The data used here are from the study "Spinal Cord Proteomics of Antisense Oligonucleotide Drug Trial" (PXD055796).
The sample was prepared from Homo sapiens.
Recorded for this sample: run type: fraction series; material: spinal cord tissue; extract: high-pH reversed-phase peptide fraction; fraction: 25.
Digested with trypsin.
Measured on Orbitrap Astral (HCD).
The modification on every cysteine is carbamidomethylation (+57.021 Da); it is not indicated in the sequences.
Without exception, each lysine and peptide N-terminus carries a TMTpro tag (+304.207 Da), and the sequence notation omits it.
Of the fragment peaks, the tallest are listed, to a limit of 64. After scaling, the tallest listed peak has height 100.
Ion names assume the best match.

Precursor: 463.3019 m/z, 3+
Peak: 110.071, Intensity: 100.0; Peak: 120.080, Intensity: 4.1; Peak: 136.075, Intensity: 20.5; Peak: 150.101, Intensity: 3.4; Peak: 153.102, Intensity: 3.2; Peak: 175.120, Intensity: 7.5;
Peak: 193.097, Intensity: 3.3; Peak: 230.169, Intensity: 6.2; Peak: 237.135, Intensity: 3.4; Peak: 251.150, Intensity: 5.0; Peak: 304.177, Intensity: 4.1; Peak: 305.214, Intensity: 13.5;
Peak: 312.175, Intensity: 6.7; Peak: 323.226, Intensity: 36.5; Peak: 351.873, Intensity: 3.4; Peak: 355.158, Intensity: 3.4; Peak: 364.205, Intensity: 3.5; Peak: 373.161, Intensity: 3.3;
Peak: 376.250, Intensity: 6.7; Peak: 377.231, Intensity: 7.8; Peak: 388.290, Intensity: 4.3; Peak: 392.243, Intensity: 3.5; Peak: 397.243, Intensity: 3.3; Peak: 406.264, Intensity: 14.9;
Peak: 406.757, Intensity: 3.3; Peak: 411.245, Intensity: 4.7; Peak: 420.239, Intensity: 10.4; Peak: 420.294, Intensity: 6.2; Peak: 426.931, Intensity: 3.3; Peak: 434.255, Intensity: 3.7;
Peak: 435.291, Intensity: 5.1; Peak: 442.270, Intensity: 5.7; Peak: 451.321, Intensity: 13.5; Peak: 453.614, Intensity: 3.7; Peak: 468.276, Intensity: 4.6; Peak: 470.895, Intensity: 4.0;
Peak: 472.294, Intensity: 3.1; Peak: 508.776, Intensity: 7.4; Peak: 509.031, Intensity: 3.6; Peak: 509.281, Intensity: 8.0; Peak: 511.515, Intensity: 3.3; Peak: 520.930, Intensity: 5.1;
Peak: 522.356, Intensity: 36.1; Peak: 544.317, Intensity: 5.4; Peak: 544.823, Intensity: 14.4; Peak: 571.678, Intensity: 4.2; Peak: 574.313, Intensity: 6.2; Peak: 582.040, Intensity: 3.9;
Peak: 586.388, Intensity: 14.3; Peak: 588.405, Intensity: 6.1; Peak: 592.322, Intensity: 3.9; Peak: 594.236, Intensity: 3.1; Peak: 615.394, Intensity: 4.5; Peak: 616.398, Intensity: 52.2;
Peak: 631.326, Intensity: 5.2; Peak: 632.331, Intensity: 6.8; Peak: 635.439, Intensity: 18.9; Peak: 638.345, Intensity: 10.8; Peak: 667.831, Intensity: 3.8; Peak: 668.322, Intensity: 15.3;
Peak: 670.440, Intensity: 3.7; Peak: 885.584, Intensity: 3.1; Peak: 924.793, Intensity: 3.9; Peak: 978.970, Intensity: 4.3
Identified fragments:
m/z 451.321: y1 +K
m/z 522.356: y2 +A
m/z 635.439: y3 +L
m/z 885.584: y5 +LH
m/z 406.264: b1 +T
m/z 616.398: b3 +PL
m/z 377.231: b4++ +H
m/z 588.405: a3
m/z 251.150: internal LH
m/z 110.071: Imm-H
m/z 305.214: cleaved tag
First choice: TPLHLAK, 99%
PTMs: only the fixed ones | Formula: C52[13C]14H112N12[15N]4O15 | Calculated mass: 1386.8844 Da | Error: -0.4 ppm | Bonds covered: 6 of 6 | From protein: Ankyrin repeat domain-containing protein 54 (ANKRD54, Q6NXT1) | Order not shown by the fragments: none